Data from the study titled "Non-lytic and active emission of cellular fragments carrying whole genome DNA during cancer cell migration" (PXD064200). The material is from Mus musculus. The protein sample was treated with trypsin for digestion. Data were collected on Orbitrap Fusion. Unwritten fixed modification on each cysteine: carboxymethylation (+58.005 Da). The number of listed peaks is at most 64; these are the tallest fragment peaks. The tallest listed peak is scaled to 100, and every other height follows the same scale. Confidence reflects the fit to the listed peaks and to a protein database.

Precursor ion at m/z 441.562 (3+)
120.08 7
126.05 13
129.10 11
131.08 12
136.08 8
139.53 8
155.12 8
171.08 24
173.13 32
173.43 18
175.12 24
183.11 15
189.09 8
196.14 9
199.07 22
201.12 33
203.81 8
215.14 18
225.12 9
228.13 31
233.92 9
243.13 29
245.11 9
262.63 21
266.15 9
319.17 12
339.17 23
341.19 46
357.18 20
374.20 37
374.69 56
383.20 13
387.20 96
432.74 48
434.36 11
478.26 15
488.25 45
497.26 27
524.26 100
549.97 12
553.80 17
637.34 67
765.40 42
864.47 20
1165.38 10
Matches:
1) ESLEVQIHPS(fo)R: 90%
Modifications: formylation on S10
Molecular formula: C56H91N17O20
Backbone bonds with an ion: 8 of 10
Organism: Mus musculus
Neutral mass: 1321.664 Da
Order taken from the database: E1-S2, P9-S10
What each peak is: {"y4+": 524.26, "y3+": 387.20, "y5+": 637.34, "y6-NH3++": 374.69, "y7++": 432.74, "y8-H2O++": 488.25, "y6+": 765.40, "y6-H2O++": 374.20, "internal SL": 201.12, "internal SL-CO": 173.13, "internal VQ": 228.13, "internal LE": 243.13, "y8++": 497.26, "y1+": 175.12, "internal EVQ-H2O": 339.17, "b2-H2O+": 199.07, "y4++": 262.63, "y7+": 864.47, "internal EVQ": 357.18, "internal LE-CO": 215.14, "y9++": 553.80, "internal SL-H2O": 183.11, "y6++": 383.20, "y5++": 319.17, "internal LE-H2O": 225.12, "a2+": 189.09}